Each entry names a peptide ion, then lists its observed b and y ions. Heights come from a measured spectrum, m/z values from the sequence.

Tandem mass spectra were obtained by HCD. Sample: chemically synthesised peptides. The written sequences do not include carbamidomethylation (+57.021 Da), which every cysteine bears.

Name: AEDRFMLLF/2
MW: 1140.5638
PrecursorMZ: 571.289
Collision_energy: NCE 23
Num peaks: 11
166.086 597 y1
201.087 21 b2
279.170 347 y2
375.666 22 b6++
392.254 25 y3
432.208 216 b7++
488.750 261 b8++
750.324 150 b6
863.408 999 b7
941.491 49 y7
976.492 786 b8

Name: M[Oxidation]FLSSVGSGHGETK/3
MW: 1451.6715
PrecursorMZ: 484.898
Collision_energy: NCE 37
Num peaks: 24
147.113 214 y1
248.160 385 y2
286.145 112 y5++
295.111 300 b2
314.656 64 y6++
358.172 140 y7++
377.203 26 y3
386.683 187 y8++
408.195 239 b3
434.225 410 y4
436.217 127 y9++
479.733 35 y10++
495.227 20 b4
523.249 54 y11++
571.283 225 y5
582.259 41 b5
628.305 211 y6
653.325 13 y13++
715.337 213 y7
772.358 999 y8
871.427 171 y9
882.403 16 b9
958.459 107 y10
1045.491 107 y11

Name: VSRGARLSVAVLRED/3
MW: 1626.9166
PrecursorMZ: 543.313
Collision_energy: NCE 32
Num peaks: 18
134.045 221 y1
187.108 102 b2
314.188 449 b6++
343.209 125 b3
401.227 546 y7++
414.246 176 b8++
419.188 85 y3
463.780 104 b9++
499.299 999 b10++
532.273 360 y4
548.833 713 b11++
605.375 516 b12++
631.341 383 y5
643.365 579 y12++
702.378 865 y6
801.446 171 y7
888.479 164 y8
1001.563 107 y9

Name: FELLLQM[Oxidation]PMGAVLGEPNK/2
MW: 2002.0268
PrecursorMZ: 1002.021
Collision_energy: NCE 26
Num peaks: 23
277.118 299 b2
358.208 488 y3
390.202 614 b3
487.251 57 y4
503.286 418 b4
544.273 270 y5
616.370 138 b5
657.357 184 y6
694.339 62 y13++
744.429 108 b6
750.881 92 y14++
756.425 102 y7
807.423 94 y15++
827.462 79 y8
884.484 121 y9
891.464 180 b7
1112.577 999 y11
1259.612 407 y12
1346.685 57 b12
1387.671 292 y13
1459.769 105 b13
1500.755 195 y14
1645.833 44 b15

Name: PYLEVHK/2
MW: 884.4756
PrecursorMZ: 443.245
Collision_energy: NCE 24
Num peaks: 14
147.113 314 y1
261.123 534 b2
284.172 137 y2
313.187 17 y5++
370.192 76 b6++
374.207 112 b3
383.240 146 y3
394.719 49 y6++
503.250 121 b4
512.283 189 y4
602.318 110 b5
625.367 999 y5
739.377 149 b6
788.430 821 y6

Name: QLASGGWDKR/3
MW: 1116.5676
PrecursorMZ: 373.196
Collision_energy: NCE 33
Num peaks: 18
152.111 27 y2++
175.119 326 y1
209.624 27 y3++
242.150 13 b2
302.664 106 y4++
303.214 999 y2
331.174 253 y5++
359.685 435 y6++
403.201 502 y7++
418.241 438 y3
438.720 122 y8++
472.235 9 b9++
495.262 4 y9++
604.320 123 y4
661.342 151 y5
718.363 286 y6
805.395 133 y7
876.432 21 y8

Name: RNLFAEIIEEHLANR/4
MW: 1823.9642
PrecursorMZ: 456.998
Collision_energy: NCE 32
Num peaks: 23
175.119 144 y1
266.156 45 b4++
271.151 218 b2
289.162 57 y2
305.675 217 y5++
360.199 305 y3
370.196 165 y6++
384.235 999 b3
434.717 300 y7++
473.283 353 y4
491.259 593 y8++
531.304 527 b4
547.801 217 y9++
602.341 342 b5
610.342 321 y5
612.323 41 y10++
647.841 50 y11++
731.383 417 b6
733.394 62 b12++
739.385 293 y6
868.427 594 y7
981.511 218 y8
1294.675 36 y11